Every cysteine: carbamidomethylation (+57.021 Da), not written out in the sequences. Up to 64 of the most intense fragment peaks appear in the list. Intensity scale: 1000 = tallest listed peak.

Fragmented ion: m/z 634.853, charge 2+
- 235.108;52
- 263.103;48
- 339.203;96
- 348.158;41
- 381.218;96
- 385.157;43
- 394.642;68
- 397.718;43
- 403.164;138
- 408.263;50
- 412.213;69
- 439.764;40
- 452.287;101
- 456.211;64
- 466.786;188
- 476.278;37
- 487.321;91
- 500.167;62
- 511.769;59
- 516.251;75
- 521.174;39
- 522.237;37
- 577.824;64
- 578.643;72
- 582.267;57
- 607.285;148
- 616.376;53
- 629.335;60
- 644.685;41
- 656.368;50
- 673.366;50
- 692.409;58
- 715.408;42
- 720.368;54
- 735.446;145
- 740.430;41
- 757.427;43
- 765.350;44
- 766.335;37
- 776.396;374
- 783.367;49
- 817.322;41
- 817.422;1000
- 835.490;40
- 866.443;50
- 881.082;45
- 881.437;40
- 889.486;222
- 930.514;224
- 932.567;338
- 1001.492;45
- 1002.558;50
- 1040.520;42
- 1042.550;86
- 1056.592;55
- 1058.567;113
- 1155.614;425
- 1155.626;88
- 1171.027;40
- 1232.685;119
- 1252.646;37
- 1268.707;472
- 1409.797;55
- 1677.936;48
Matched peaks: 817.422: y7; 1268.707: p; 1155.614: y10; 930.514: y8; 607.285: y5; 1058.567: y9; 452.287: b4; 339.203: b3; 720.368: y6
Proposed sequence: LPQLPITN(-17.03)FSR
Assignment confidence: 70%

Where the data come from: The sample was obtained from Homo sapiens. The proteins were cleaved with trypsin. Source instrument: timsTOF Pro. Fragments with a clear isotope pattern were recalculated as singly charged ions.